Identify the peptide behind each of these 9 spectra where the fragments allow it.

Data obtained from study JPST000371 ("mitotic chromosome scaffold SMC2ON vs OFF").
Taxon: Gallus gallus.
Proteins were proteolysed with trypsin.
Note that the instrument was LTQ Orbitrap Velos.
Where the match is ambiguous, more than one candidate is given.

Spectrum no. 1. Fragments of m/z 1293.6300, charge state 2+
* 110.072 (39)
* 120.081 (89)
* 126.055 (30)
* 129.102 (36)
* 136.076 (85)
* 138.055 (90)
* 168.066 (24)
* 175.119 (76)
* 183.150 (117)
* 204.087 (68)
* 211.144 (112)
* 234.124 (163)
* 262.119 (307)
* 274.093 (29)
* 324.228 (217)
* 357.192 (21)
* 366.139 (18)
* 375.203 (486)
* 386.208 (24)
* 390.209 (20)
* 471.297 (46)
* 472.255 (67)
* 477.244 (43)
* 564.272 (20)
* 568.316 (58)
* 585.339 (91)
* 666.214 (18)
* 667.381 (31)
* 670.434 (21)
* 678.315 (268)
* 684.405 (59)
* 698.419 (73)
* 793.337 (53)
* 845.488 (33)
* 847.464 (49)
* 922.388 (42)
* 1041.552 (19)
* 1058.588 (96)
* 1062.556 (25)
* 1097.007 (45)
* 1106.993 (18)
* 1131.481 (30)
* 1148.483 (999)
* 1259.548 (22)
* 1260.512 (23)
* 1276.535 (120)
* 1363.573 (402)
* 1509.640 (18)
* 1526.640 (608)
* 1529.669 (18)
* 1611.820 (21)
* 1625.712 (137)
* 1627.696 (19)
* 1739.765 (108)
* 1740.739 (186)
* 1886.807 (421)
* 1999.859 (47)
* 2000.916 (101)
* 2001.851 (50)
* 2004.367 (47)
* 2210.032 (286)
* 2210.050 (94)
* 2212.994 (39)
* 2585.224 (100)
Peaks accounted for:
| m/z | ion |
|---|---|
| 175.119 | y1 |
| 390.209 | y3 |
| 477.244 | y4 |
| 564.272 | y5 |
| 678.315 | y7 |
| 793.337 | y8 |
| 922.388 | y9 |
| 1148.483 | y11 |
| 1276.535 | y12 |
| 1363.573 | y13 |
| 1526.640 | y14 |
| 1625.712 | y15 |
| 1739.765 | y16 |
| 1886.807 | y17 |
| 2210.032 | y20 |
| 262.119 | b2 |
| 375.203 | b3 |
| 472.255 | b4 |
| 585.339 | b5 |
| 698.419 | b6 |
| 845.488 | b7 |
| 1058.588 | b9 |
| 1097.007 | y20-NH3++ |
| 357.192 | b3-H2O |
| 568.316 | b5-NH3 |
| 234.124 | a2 |
| 183.150 | internal-LP-CO |
| 211.144 | internal-LP |
| 324.228 | internal-LPI |
| 471.297 | internal-FLPI |
| 684.405 | internal-PILFNV |
| 120.081 | F immonium |
| 136.076 | Y immonium |
Best hit: NFLPILFNVYSQPEEDGGSSSQR with an M+2 precursor, probability 0.99
Modifications: none
Cleavages seen: 18 of 22
Protein: RRP12-like protein (RRP12, Q5ZKD5)
Protein's organism: Gallus gallus
Precursor neutral mass: 2585.245 Da (M+2 peak)

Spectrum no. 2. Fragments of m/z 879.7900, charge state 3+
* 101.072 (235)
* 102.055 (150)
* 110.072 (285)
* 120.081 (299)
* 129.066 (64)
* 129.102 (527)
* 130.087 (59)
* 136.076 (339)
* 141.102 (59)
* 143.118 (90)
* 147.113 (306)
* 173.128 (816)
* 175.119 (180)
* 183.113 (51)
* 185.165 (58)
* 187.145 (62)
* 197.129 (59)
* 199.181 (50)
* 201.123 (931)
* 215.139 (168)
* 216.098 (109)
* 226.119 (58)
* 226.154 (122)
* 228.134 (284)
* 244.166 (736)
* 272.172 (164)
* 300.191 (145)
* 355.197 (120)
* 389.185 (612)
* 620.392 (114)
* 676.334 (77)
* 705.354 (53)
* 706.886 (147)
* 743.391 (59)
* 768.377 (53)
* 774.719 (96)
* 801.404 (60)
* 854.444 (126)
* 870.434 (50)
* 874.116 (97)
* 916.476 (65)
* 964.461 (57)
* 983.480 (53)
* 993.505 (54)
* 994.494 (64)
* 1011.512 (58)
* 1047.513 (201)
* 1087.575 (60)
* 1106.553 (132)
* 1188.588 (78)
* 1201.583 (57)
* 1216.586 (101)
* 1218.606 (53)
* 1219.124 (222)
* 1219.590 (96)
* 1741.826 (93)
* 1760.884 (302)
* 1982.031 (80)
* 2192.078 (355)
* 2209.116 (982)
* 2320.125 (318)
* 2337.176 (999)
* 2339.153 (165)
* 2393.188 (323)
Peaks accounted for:
| m/z | ion |
|---|---|
| 147.113 | y1 |
| 244.166 | y2 |
| 743.391 | y6 |
| 2209.116 | y18 |
| 2337.176 | y19 |
| 1218.606 | y20++ |
| 201.123 | b2 |
| 300.191 | b3 |
| 1011.512 | b17++ |
| 2393.188 | b20 |
| 129.102 | y1-H2O |
| 130.087 | y1-NH3 |
| 226.154 | y2-H2O |
| 355.197 | y3-H2O |
| 2192.078 | y18-NH3 |
| 2320.125 | y19-NH3 |
| 183.113 | b2-H2O |
| 870.434 | b15-NH3++ |
| 1188.588 | b20-NH3++ |
| 173.128 | a2 |
| 228.134 | internal-VQ |
| 101.072 | Q immonium |
| 102.055 | E immonium |
| 110.072 | H immonium |
| 120.081 | F immonium |
Best hit: SLVQNNC[+57.0215]LSRPNIFLHQEIEPK with an M+1 precursor, probability 0.65; else SLVQNNC[+57.0215]LSRPN[+0.9840]IFLHQEIEPK, probability 0.10; else SLVQN[+0.9840]NC[+57.0215]LSRPNIFLHQEIEPK, probability 0.05; else SLVQNN[+0.9840]C[+57.0215]LSRPNIFLHQEIEPK, probability 0.05
Protein: SWI/SNF related BAF chromatin remodeling complex subunit C2 (SMARCC2, A0A8V1A2V3)
Protein's organism: Gallus gallus
Precursor neutral mass: 2636.348 Da (M+1 peak)

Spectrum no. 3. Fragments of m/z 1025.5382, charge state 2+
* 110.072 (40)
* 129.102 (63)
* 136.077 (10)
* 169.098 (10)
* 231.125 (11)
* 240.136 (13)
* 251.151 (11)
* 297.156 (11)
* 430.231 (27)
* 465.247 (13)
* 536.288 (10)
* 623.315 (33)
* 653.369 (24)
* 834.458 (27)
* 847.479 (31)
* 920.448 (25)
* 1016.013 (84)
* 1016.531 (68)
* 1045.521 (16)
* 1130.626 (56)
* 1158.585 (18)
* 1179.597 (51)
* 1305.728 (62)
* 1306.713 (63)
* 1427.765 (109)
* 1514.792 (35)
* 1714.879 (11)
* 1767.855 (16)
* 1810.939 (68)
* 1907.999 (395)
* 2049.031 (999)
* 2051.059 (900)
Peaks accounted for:
| m/z | ion |
|---|---|
| 1130.626 | y11 |
| 1427.765 | y14 |
| 1514.792 | y15 |
| 1810.939 | y19 |
| 169.098 | b2 |
| 240.136 | b3 |
| 297.156 | b4 |
| 465.247 | b6 |
| 536.288 | b7 |
| 623.315 | b8 |
| 920.448 | b11 |
| 1016.531 | prec-H2O++ |
Best hit: PAAGPAASPAEPQAPAAAEPLR[+10.0083], probability 0.85
Modifications: a heavy SILAC label on R22
Error: +4.9 ppm
Cleavages seen: 7 of 21
Protein: Nucleolar RNA helicase 2 (LOC423693, A0A8V0ZTR5)
Protein's organism: Gallus gallus
Precursor neutral mass: 2049.062 Da

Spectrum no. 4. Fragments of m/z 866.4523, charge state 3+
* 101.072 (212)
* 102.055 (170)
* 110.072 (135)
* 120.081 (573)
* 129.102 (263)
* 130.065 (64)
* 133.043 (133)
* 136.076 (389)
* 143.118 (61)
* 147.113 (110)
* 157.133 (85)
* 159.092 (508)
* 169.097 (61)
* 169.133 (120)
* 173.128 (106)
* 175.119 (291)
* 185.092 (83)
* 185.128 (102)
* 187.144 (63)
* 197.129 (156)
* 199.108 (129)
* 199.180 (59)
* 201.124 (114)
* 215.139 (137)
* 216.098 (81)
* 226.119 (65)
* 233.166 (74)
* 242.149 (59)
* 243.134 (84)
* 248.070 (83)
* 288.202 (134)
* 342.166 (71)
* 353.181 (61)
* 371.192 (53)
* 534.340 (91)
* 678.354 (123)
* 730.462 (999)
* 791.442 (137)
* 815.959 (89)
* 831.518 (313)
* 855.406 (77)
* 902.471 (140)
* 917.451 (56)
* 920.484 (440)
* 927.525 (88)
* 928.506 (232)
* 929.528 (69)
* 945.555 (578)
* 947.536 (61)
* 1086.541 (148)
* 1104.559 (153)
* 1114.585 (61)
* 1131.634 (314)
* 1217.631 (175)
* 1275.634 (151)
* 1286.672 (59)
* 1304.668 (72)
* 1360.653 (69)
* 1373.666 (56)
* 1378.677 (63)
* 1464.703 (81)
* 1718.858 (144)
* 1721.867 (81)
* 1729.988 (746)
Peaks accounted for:
| m/z | ion |
|---|---|
| 175.119 | y1 |
| 288.202 | y2 |
| 534.340 | y4 |
| 730.462 | y6 |
| 831.518 | y7 |
| 945.555 | y8 |
| 1131.634 | y9 |
| 1378.677 | y11 |
| 243.134 | b2 |
| 371.192 | b3 |
| 678.354 | b6 |
| 791.442 | b7 |
| 920.484 | b8 |
| 1104.559 | b10 |
| 1217.631 | b11 |
| 1304.668 | b12 |
| 1464.703 | b13 |
| 927.525 | y8-H2O |
| 1114.585 | y9-NH3 |
| 353.181 | b3-H2O |
| 902.471 | b8-H2O |
| 1086.541 | b10-H2O |
| 1286.672 | b12-H2O |
| 102.055 | a1 |
| 215.139 | a2 |
| 169.133 | internal-PV-CO |
| 173.128 | internal-SL-CO |
| 185.092 | internal-PS |
| 197.129 | internal-PV |
| 199.108 | internal-TP |
| 201.124 | internal-SL |
| 216.098 | internal-NT |
| 242.149 | internal-LQ |
| 248.070 | internal-SC[+57.0215] |
| 101.072 | Q immonium |
| 110.072 | H immonium |
| 120.081 | F immonium |
| 133.043 | C(cam) immonium |
| 159.092 | W immonium |
Best hit: ELQLGHIEPSLSC[+57.0215]WNTPVFVIR with an M+2 precursor, probability 0.99
Modifications: carbamidomethylation on C13
Cleavages seen: 15 of 21
Precursor neutral mass: 2596.335 Da (M+2 peak)

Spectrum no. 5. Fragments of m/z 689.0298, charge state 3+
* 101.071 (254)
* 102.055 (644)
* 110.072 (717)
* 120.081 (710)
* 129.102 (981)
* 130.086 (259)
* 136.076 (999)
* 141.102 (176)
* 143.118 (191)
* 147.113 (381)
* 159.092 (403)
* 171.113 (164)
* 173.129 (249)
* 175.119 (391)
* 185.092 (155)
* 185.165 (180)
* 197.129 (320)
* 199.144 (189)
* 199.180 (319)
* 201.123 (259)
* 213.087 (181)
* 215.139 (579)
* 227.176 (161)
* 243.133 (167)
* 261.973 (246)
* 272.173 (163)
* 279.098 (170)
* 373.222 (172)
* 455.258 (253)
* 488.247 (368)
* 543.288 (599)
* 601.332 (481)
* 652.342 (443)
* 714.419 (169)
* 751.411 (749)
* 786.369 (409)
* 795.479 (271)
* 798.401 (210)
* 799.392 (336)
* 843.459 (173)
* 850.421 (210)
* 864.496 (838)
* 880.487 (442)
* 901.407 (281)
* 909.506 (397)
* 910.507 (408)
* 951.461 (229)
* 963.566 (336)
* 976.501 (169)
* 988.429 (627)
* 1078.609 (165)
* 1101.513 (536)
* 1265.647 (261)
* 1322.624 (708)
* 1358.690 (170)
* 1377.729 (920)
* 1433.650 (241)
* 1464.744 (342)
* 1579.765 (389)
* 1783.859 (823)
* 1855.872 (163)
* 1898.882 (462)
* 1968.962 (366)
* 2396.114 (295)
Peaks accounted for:
| m/z | ion |
|---|---|
| 175.119 | y1 |
| 272.173 | y2 |
| 543.288 | y5 |
| 786.369 | y7 |
| 901.407 | y8 |
| 988.429 | y9 |
| 1101.513 | y10 |
| 652.342 | b6 |
| 751.411 | b7 |
| 864.496 | b8 |
| 963.566 | b9 |
| 120.081 | b2-NH3++ |
| 102.055 | E immonium |
Best hit: RVPSPDVIVLSDNEPSSPR with an M+1 precursor, probability 0.99
Modifications: none
Cleavages seen: 10 of 18
Precursor neutral mass: 2064.068 Da (M+1 peak)

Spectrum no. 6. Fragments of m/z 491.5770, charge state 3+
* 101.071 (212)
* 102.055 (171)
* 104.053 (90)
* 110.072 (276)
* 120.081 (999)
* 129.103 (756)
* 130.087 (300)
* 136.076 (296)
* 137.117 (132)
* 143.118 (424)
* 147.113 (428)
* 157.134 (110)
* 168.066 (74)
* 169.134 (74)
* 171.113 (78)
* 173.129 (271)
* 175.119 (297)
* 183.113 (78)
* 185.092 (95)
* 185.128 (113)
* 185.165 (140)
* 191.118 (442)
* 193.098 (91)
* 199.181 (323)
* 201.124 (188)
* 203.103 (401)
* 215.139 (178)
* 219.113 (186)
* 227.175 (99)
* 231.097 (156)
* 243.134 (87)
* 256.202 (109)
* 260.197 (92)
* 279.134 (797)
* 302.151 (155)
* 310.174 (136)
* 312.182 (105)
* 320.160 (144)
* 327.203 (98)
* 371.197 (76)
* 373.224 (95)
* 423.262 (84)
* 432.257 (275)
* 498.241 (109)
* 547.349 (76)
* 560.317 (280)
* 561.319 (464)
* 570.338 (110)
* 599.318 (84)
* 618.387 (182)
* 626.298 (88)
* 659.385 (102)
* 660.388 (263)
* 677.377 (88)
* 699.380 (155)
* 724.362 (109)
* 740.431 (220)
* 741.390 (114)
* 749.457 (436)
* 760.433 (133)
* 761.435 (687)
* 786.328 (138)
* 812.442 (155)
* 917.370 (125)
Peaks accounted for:
| m/z | ion |
|---|---|
| 175.119 | y1 |
| 312.182 | y2 |
| 498.241 | y4 |
| 626.298 | y5 |
| 786.328 | y6 |
| 917.370 | y7 |
| 227.175 | b2 |
| 199.181 | a2 |
| 101.071 | Q immonium |
| 102.055 | E immonium |
| 104.053 | M immonium |
| 110.072 | H immonium |
Best hit: IIQSLMC[+57.0215]QGEHR with an M+1 precursor, probability 0.90
Modifications: carbamidomethylation on C7
Cleavages seen: 7 of 11
Protein: AT-hook containing transcription factor 1 (AHCTF1, A0A8V0Y5R2)
Protein's organism: Gallus gallus
Precursor neutral mass: 1471.709 Da (M+1 peak)

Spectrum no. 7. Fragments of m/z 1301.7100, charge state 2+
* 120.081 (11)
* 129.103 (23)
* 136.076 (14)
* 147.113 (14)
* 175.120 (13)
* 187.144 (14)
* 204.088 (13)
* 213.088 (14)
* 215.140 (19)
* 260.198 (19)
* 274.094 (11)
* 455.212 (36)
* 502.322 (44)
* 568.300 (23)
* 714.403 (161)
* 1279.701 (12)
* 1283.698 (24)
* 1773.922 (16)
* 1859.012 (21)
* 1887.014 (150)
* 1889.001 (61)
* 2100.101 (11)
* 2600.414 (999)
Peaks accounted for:
| m/z | ion |
|---|---|
| 147.113 | y1 |
| 260.198 | y2 |
| 502.322 | y4 |
| 714.403 | y6 |
| 215.140 | b2 |
| 1773.922 | b15 |
| 1887.014 | b16 |
| 129.103 | y1-H2O |
| 187.144 | a2 |
| 1859.012 | a16 |
| 2600.414 | prec |
| 455.212 | internal-PDIE |
| 568.300 | internal-PDIEL |
| 136.076 | Y immonium |
Best hit: TLVQNNC[+57.0215]LSRPTIYLIPDIELK with an M+2 precursor, probability 0.90
Modifications: carbamidomethylation on C7
Cleavages seen: 6 of 21
Protein: SWI/SNF related BAF chromatin remodeling complex subunit C1 (SMARCC1, A0A8V1ADU0)
Protein's organism: Gallus gallus
Precursor neutral mass: 2601.405 Da (M+2 peak)

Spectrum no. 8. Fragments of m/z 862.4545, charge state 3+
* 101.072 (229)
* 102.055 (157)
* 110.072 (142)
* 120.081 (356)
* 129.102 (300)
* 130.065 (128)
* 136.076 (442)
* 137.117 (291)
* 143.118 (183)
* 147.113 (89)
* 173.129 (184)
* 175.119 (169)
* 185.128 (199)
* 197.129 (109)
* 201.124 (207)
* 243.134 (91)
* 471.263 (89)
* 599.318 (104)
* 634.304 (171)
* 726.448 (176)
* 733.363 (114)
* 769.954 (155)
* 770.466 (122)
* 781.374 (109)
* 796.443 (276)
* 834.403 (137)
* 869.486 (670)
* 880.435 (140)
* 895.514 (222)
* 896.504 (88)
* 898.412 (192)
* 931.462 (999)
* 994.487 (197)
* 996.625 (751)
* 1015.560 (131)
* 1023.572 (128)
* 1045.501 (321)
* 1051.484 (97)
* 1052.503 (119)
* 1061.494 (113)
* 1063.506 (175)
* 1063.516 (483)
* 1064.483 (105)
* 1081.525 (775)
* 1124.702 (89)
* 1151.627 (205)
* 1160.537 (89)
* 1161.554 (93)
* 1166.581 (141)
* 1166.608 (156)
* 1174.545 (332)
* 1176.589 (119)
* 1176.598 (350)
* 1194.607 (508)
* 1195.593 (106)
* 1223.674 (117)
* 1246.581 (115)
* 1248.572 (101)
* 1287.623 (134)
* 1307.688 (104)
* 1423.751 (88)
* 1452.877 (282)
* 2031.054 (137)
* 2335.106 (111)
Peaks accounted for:
| m/z | ion |
|---|---|
| 175.119 | y1 |
| 869.486 | y16++ |
| 471.263 | b4 |
| 733.363 | b6 |
| 102.055 | E immonium |
| 120.081 | F immonium |
Best hit: KNVEDFLSITGIDSAEKLLFTSR with an M+2 precursor, probability 0.50; else KN[+0.9840]VEDFLSITGIDSAEKLLFTSR with an M+1 precursor, probability 0.05
Precursor neutral mass: 2584.342 Da (M+2 peak)

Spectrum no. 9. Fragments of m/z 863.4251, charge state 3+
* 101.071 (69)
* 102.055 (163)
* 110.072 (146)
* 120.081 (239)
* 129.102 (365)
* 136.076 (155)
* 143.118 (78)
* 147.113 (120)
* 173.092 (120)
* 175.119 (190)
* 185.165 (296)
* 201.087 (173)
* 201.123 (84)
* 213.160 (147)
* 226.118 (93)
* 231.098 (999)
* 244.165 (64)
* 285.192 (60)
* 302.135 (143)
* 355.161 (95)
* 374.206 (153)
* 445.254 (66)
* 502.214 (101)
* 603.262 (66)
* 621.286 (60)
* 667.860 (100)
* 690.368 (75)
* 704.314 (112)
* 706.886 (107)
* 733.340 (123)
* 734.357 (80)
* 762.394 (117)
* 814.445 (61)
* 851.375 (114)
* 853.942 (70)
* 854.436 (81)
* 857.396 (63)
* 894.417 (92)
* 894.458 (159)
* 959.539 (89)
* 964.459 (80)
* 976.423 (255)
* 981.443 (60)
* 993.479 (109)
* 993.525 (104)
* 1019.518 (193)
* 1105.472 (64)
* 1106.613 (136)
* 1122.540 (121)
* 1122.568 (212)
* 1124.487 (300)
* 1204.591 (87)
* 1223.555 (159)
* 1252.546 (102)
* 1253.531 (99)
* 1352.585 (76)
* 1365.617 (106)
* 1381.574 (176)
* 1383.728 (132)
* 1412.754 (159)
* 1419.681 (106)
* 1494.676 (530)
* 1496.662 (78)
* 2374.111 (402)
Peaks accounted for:
| m/z | ion |
|---|---|
| 175.119 | y1 |
| 445.254 | y5 |
| 733.340 | y7 |
| 976.423 | y9 |
| 1105.472 | y10 |
| 1252.546 | y11 |
| 1381.574 | y12 |
| 2374.111 | y21 |
| 213.160 | b2 |
| 959.539 | b9 |
| 1106.613 | b10 |
| 667.860 | b12++ |
| 853.942 | b15-H2O++ |
| 854.436 | b15-NH3++ |
| 185.165 | a2 |
| 101.071 | Q immonium |
| 102.055 | E immonium |
| 110.072 | H immonium |
| 120.081 | F immonium |
Best hit: LVPGRHDIAFVEFENEC[+57.0215]QAGAAR with an M+2 precursor, probability 0.90
Modifications: carbamidomethylation on C17
Cleavages seen: 10 of 22
Protein: Small nuclear ribonucleoprotein polypeptide B2 (SNRPB2, A0A8V0Z968)
Protein's organism: Gallus gallus
Precursor neutral mass: 2587.253 Da (M+2 peak)